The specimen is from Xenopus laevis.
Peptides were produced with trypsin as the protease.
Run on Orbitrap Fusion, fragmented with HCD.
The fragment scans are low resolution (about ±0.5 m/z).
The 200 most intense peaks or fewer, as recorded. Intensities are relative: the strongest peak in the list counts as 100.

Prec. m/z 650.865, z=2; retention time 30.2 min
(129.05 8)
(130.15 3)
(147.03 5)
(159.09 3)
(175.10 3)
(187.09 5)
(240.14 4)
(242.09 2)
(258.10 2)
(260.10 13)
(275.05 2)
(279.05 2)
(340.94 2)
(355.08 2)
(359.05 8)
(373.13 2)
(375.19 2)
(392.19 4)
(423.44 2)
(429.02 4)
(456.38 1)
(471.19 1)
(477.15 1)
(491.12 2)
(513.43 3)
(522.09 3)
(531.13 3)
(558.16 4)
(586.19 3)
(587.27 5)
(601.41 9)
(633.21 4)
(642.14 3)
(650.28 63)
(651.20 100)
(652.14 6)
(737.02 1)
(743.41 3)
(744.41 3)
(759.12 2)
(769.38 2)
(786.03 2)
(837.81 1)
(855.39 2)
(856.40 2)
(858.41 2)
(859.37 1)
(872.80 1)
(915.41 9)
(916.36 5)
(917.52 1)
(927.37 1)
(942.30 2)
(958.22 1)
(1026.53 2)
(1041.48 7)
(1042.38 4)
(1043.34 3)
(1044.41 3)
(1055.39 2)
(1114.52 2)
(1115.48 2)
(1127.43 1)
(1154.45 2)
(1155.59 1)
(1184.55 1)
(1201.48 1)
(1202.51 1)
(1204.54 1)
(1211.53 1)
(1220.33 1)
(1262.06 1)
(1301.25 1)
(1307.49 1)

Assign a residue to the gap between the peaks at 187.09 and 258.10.
A residue mass of 71.04, that of alanine (A), matches the observed gap of 71.01.

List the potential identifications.
VSAQGDLVRDLK, 99%

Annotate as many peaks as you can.
129.05 → y1-18
147.03 → y1
159.09 → a2
187.09 → b2
240.14 → b3-18
242.09 → y2-18
258.10 → b3
260.10 → y2
375.19 → y3
531.13 → y4
558.16 → b6
601.41 → y11^2
743.41 → y6
858.41 → y7
859.37 → y7 isotope
915.41 → y8
916.36 → y8 isotope
1026.53 → y9-17
1041.48 → b10
1042.38 → b10 isotope
1114.52 → y10
1154.45 → b11
1155.59 → b11 isotope
1184.55 → y11-17
1201.48 → y11

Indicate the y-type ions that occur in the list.
y1, y2, y3, y4, y6, y7, y8, y10 and y11.

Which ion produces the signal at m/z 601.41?
Identity of m/z 601.41: y11^2 - the last 11 residues (SAQGDLVRDLK), charge 2+.

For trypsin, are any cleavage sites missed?
It contains 1, located after R9.